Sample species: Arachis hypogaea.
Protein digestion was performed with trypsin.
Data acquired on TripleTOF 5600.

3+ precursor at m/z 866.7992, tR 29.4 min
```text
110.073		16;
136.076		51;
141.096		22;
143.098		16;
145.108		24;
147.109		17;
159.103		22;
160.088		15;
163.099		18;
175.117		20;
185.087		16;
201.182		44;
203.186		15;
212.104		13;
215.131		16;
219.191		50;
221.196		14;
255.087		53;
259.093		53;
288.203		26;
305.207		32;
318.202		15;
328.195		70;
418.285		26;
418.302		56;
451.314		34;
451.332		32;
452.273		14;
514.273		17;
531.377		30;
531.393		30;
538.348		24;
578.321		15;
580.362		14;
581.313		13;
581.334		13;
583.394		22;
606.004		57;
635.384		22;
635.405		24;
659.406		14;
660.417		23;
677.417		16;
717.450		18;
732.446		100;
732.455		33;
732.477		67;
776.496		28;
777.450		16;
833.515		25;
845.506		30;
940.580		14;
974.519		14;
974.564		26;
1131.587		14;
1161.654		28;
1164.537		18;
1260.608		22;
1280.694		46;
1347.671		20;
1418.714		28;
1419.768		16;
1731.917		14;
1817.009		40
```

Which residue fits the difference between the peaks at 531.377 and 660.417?
Between the peaks lies a gap of 129.040, matching glutamate (E), for which the residue mass is 129.043.

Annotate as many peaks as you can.
136.08  imm(Y)
318.20  y3++
418.30  b1
451.31  y1
531.38  b2
538.35  y2
635.41  y3
660.42  b3
717.45  b4
732.46  y4
833.52  y5
845.51  b5
974.56  b6
1347.67  b9
1418.71  b10

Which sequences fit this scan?
[iTRAQ8plex]-LLEGQEEEDAYALTPPSK[iTRAQ8plex]
Estimated probability: 99%

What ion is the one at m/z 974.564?
The ion b6 gives the peak at m/z 974.564; it corresponds to the first 6 residues (LLEGQE), charge 1+.

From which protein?
Uncharacterized protein (Ahy_B03g063158, A0A444ZWI3), residues 94 to 111.

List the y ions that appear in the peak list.
y1, y2, y3, y4 and y5.

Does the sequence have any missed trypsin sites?
None were missed.